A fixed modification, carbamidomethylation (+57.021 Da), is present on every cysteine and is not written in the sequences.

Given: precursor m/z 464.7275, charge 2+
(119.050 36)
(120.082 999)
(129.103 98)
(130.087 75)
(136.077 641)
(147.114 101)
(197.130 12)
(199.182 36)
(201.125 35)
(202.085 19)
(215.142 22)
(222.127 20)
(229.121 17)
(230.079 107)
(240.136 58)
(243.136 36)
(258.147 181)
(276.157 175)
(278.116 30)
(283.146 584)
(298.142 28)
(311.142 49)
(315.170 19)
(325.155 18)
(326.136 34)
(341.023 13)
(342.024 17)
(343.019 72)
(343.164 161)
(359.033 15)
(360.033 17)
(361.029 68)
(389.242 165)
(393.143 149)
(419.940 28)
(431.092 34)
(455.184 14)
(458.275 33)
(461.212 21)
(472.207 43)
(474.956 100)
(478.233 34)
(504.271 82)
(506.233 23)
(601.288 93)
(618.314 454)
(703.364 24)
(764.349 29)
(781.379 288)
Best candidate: FYNDIEK (very strong, 99%)
Modifications: none; Molecular formula: C43H61N9O14; Calculated mass: 927.4338 Da; Precursor error: +7.2 ppm; Share of listed intensity explained: 86%; Source protein: Acyl-coenzyme A thioesterase THEM4 (THEM4, Q5T1C6); Position in protein: 126-132; Taxon: Homo sapiens; Residues whose order the peaks leave open: none
Annotation: y1 +K at 147.114; y2 +E at 276.157; y3 +I at 389.242; y4 +D at 504.271; y5 +N at 618.314; y6 +Y at 781.379; b2 +FY at 311.142; y1-H2O at 129.103; y1-NH3 at 130.087; y2-H2O at 258.147; y5-NH3 at 601.288; y6-NH3 at 764.349; a2 at 283.146; int DI-CO at 201.125; int ND-CO at 202.085; int IE-CO at 215.142; int DI at 229.121; int ND at 230.079; int IE at 243.136; int YN at 278.116; int NDI at 343.164; int YND at 393.143; int NDIE at 472.207; Imm-F at 120.082; Imm-Y at 136.077

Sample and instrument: Taxonomy: Homo sapiens. Fragmentation was done with HCD.